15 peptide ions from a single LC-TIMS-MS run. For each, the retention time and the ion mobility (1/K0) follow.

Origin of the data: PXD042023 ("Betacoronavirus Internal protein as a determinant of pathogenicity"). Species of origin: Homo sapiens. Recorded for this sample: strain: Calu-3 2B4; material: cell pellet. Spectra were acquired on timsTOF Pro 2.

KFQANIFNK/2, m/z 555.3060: 22.1 min, 1/K0 0.871
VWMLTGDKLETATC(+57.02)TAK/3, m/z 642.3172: 36.4 min, 1/K0 0.907
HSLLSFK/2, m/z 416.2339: 22.9 min, 1/K0 0.802
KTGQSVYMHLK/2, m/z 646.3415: 12.8 min, 1/K0 0.944
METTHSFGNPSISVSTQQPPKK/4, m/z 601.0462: 24.0 min, 1/K0 0.907
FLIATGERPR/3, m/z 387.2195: 22.5 min, 1/K0 0.757
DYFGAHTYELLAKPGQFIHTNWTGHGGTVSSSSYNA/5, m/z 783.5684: 44.4 min, 1/K0 1.013
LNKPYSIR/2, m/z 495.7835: 13.8 min, 1/K0 0.842
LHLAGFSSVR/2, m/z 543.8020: 26.8 min, 1/K0 0.888
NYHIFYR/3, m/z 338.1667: 21.4 min, 1/K0 0.702
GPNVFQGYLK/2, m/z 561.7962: 35.4 min, 1/K0 0.891
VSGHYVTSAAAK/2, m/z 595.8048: 10.2 min, 1/K0 0.894
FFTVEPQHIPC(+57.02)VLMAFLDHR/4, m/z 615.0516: 53.1 min, 1/K0 0.867
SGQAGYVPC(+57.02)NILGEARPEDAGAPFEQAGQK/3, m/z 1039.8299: 40.5 min, 1/K0 1.053
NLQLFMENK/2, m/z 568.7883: 35.6 min, 1/K0 0.897